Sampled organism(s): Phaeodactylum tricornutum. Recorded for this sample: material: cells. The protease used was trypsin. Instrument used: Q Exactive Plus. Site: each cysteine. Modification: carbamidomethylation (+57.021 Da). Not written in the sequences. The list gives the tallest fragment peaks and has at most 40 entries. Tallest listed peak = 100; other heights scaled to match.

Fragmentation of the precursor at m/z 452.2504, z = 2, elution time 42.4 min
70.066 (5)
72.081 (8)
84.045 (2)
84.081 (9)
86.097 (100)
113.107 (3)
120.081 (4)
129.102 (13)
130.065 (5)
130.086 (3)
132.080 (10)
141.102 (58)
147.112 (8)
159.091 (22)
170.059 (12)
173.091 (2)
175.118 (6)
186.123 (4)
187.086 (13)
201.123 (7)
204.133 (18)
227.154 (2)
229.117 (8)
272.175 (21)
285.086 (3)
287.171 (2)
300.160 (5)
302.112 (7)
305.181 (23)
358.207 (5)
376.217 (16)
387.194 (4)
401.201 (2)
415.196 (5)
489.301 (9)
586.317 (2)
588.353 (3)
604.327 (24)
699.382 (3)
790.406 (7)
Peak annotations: 147.112 -> y1 +K | 204.133 -> y2 +G | 305.181 -> y3 +T | 376.217 -> y4 +A | 489.301 -> y5 +I | 604.327 -> y6 +D | 790.406 -> y7 +W | 415.196 -> b3 +LWD | 129.102 -> y1-H2O | 130.086 -> y1-NH3 | 186.123 -> y2-H2O | 287.171 -> y3-H2O | 358.207 -> y4-H2O | 586.317 -> y6-H2O | 387.194 -> y7-NH3^2+ | 272.175 -> a2 | 173.091 -> internal-AT | 201.123 -> internal-DI-CO | 229.117 -> internal-DI | 302.112 -> internal-WD | 401.201 -> internal-DIAT | 84.081 -> Imm-K-NH3 | 86.097 -> Imm-L/I | 159.091 -> Imm-W
Top hit: LWDIATGK
ID confidence: high
Modifications: none; Formula: C42H66N10O12; Calculated monoisotopic mass: 902.4862 Da; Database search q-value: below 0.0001; Organism: Phaeodactylum tricornutum; Precursor neutral mass: 902.486 Da